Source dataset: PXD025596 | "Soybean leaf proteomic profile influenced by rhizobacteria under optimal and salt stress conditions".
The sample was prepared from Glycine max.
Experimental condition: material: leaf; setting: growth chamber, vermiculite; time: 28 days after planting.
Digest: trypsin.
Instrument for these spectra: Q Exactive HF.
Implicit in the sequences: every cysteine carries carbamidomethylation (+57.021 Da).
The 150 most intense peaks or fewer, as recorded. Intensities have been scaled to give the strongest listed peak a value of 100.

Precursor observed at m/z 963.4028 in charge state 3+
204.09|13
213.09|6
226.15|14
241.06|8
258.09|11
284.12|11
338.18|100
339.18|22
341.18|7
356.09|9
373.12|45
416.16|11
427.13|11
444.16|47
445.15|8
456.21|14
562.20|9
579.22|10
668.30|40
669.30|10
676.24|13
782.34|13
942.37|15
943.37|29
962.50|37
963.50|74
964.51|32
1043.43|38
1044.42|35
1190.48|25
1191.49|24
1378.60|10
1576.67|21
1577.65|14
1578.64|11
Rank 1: CPDAYSYPKDDPTSTFTCNGGTDYR
Match confidence: probable
Calculated mass: 2887.1701 Da | Share of listed intensity explained: 61% | Measured neutral mass: 2887.187 Da
Ion assignments: 338.18 y2, 444.16 b4, 373.12 b3, 668.30 y6, 1043.43 y9, 1190.48 y10, 1191.49 y10 M+1, 339.18 y2 M+1, 1576.67 y14, 942.37 y8, 456.21 internal-PKDD, 226.15 internal-PK, 676.24 b6-H2O, 782.34 y7, 284.12 internal-PDA, 416.16 a4, 258.09 b2, 669.30 y6 M+1, 341.18 internal-PKD, 213.09 internal-PD